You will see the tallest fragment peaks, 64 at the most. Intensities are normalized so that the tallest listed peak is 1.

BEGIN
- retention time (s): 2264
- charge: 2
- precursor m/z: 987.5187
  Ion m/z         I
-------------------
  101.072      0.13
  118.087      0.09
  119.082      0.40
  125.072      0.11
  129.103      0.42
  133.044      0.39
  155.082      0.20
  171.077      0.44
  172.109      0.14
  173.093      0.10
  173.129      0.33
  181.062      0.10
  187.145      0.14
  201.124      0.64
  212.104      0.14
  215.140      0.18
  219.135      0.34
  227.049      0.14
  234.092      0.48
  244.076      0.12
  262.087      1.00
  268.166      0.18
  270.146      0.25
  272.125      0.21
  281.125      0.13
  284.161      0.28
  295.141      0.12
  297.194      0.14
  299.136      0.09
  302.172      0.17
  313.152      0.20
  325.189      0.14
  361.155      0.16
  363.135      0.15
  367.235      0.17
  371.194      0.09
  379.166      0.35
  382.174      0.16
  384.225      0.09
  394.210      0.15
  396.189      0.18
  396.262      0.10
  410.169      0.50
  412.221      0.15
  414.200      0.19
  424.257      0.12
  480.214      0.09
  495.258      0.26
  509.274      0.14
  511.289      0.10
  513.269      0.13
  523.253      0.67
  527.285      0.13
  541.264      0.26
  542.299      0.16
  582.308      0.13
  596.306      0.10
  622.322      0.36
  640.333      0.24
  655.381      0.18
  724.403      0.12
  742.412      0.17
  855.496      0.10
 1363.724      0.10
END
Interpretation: ESGPGLVKPSQTLSLTC[Carbamidomethyl]TV (prob. 90%)
PTMs: carbamidomethylation on C17
Theoretical neutral mass: 1973.0139 Da
Mass error: +4.5 ppm
Matched intensity: 47%
Backbone bonds with an ion: 6 of 18
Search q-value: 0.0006
Precursor neutral mass: 1973.023 Da
Specificity: one end was not made by the enzyme
Order not fixed by the main ion series: E1-L6, K8-L15
What each peak is:
- imm(Q), 101.072
- y1, 118.087
- imm(C(cam)), 133.044
- y2-H2O, 201.124
- internal-GPG, 212.104
- y2, 219.135
- internal-PGL, 268.166
- internal-TLS-H2O, 284.161
- internal-PSQ-H2O, 295.141
- internal-SGPG, 299.136
- internal-TLS, 302.172
- internal-PSQ, 313.152
- internal-GPGL, 325.189
- y3-H2O, 361.155
- internal-TC[Carbamidomethyl]T, 363.135
- internal-PGLV, 367.235
- y3, 379.166
- b5-H2O, 410.169
- internal-PSQT, 414.200
- y4, 480.214
- a6, 513.269
- b6-H2O, 523.253
- internal-PSQTL, 527.285
- b6, 541.264
- b12-H2O^2+, 582.308
- b7-H2O, 622.322
- b7, 640.333
- b14-H2O, 1363.724

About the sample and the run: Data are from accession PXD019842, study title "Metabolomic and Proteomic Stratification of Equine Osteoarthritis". The material is from Equus caballus. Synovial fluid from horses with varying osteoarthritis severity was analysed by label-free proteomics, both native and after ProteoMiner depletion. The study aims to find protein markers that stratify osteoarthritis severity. Recorded for this sample: material: synovial fluid; extract: native (no depletion). Digestion enzyme: trypsin. Data acquired on Q Exactive.